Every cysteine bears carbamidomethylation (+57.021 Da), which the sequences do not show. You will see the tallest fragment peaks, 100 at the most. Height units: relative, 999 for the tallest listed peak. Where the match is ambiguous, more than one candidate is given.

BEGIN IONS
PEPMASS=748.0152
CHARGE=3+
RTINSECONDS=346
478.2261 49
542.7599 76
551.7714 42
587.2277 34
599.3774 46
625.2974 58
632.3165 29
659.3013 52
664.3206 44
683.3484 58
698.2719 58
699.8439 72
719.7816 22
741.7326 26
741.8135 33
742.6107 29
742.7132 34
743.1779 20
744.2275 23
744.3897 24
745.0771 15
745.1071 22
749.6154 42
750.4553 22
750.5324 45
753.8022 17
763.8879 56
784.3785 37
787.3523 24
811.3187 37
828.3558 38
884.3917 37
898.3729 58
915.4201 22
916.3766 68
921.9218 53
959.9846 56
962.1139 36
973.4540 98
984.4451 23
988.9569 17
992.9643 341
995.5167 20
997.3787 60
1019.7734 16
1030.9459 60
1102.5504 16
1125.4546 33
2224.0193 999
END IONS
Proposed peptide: QEAEEEKAPEKPEDVQEEK (90%)
PTMs: none | Molecular formula: C93H148N24O40 | Mass error: -2.1 ppm | Bonds covered: 7 of 18 | Organism: Mus musculus | Measured neutral mass: 2241.024 Da | Specificity: one end was not made by the enzyme
Fragment assignments:
632.3165	y5+
973.4540	y8+
664.3206	y11++
699.8439	y12++
763.8879	y13++
992.9643	y17++
587.2277	b5+
915.4201	b8+
478.2261	y8-H2O++
542.7599	y9-NH3++
984.4451	y17-NH3++
698.2719	b6-H2O+
898.3729	b8-NH3+

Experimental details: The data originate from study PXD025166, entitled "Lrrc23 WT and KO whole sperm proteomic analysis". Material from Mus musculus was analysed. Sperm lysed in 6 M urea, methanol-chloroform precipitation, Rapigest, DTT reduction, iodoacetamide alkylation, in-solution trypsin digestion, C18 tip cleanup; nanoLC C18 18-min gradient on timsTOF Pro, positive mode. Recorded for this sample: material: sperm; genotype: Lrrc23 knockout; extract: urea lysate, trypsin digest. The digestion used trypsin. Data were collected on timsTOF Pro.